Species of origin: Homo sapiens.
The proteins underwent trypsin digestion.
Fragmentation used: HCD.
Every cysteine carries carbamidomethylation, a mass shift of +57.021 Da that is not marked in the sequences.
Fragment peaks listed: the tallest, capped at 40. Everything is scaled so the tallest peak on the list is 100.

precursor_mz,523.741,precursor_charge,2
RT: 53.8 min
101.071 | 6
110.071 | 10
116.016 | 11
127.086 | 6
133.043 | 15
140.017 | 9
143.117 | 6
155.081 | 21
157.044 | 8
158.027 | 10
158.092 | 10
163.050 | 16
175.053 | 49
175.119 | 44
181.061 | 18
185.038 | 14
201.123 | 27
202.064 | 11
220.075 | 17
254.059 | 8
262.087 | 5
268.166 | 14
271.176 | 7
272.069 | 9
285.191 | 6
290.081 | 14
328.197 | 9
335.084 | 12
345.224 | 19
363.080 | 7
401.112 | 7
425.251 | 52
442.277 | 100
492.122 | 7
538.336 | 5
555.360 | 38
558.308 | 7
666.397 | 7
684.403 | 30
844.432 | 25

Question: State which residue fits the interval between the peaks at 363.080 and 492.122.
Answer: The difference is 129.042, which corresponds to glutamate (E), residue mass 129.043.

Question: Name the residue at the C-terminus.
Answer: Arginine, symbol R.

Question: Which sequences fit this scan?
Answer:
1. [+42.0106]-CCELPGLR (confidence 0.99)

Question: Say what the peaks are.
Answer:
y1 175.12
y3 345.22
y4 442.28
y5 555.36
y6 684.40
y7 844.43
b2 363.08
b3 492.12
y1-NH3 158.09
y2-NH3 271.18
y3-NH3 328.20
y4-NH3 425.25
y5-NH3 538.34
y6-H2O 666.40
a1 175.05
a2 335.08
internal PG-CO 127.09
internal PG 155.08
internal CE-CO 262.09
internal LPG 268.17
internal CE-H2O 272.07
internal CE 290.08
Imm-C(cam) 133.04

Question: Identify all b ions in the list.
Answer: b2 and b3.

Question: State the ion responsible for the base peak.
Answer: m/z 442.277 is identified as y4, representing the last 4 residues (PGLR), charge 1+.

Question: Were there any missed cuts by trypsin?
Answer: None present.

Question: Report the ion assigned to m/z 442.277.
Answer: At m/z 442.277: y4, corresponding to the last 4 residues (PGLR), charge 1+.